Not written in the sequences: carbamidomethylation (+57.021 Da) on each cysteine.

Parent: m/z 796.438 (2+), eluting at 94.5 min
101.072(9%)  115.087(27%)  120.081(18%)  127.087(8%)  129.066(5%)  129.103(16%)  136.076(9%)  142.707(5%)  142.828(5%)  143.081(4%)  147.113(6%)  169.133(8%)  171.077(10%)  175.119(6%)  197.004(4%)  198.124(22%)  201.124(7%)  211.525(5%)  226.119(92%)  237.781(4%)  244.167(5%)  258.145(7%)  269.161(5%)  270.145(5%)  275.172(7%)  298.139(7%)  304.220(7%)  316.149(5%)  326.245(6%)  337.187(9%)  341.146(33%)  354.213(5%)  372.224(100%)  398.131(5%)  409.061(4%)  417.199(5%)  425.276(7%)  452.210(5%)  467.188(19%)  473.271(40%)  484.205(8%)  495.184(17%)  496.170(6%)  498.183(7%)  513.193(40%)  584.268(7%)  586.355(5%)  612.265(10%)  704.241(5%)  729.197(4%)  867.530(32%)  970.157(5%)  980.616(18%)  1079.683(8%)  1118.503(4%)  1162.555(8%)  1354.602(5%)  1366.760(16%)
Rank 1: PQDGDVIAPLITPQK (confident, 99%)
Modified residues: none
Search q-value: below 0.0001
Taxon: Homo sapiens
Order not fixed by the main ion series: P1-Q2, G4-D5, A8-L10
Peak assignments: immonium Q = 101.07, y1-18 = 129.10, y1 = 147.11, a2 = 198.12, b2 = 226.12, y2-17 = 258.15, y2 = 275.17, b3 = 341.15, y3-18 = 354.21, y3 = 372.22, PLIT internal = 425.28, y4 = 473.27, b5-18 = 495.18, b5-17 = 496.17, b5 = 513.19, a6 = 584.27, y5 = 586.36, b6 = 612.27, y8 = 867.53, y9 = 980.62, y10 = 1079.68, y13 = 1366.76

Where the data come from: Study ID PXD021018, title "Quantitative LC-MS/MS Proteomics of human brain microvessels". The sample material stems from Homo sapiens. Sample conditions: material: brain microvessels; extract: tryptic peptides (FASP). The proteins underwent trypsin digestion. Fragmentation by HCD; spectra measured on Q Exactive HF.